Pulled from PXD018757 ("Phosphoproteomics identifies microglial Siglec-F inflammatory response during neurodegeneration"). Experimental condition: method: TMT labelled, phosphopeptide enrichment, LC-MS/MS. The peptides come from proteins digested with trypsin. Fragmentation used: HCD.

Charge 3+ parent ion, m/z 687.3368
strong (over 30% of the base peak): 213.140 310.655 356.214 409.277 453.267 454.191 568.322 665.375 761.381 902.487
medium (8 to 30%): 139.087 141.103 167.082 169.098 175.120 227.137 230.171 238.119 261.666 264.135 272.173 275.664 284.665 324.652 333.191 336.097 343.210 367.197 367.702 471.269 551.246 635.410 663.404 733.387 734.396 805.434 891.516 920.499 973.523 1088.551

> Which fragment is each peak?
m/z 175.120: y1 +R
m/z 272.173: y2 +P
m/z 343.210: y3 +A
m/z 471.269: y4 +Q
m/z 568.322: y5 +P
m/z 284.665: y5++
m/z 665.375: y6 +P
m/z 333.191: y6++
m/z 454.191: b2 +[+229.1629]-GS[+79.9663]
m/z 551.246: b3 +P
m/z 761.381: b5 +PL
m/z 734.396: y7-H3PO4
m/z 367.702: y7-H3PO4++
m/z 805.434: y8-H3PO4
m/z 902.487: y9-H3PO4
m/z 973.523: y10-H3PO4
m/z 1088.551: y11-H3PO4
m/z 356.214: b2-H3PO4
m/z 453.267: b3-H3PO4
m/z 663.404: b5-H3PO4
m/z 891.516: b7-H3PO4
m/z 733.387: a5
m/z 141.103: internal-AP-CO
m/z 169.098: internal-AP
m/z 336.097: internal-PAS[+79.9663]
m/z 230.171: whole tag

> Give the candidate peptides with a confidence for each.
[+229.1629]-GS[+79.9663]PPLLDAPAS[+79.9663]PPQAPR (almost certain, 99%)

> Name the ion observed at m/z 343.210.
m/z 343.210 corresponds to y3, i.e. the last 3 residues (APR), charge 1+.

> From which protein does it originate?
Membrane-associated phosphatidylinositol transfer protein 3 (Pitpnm3, Q3UHE1), residues 494 to 510.

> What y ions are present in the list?
y1, y2, y3, y4, y5 and y6.

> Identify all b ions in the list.
b2, b3 and b5.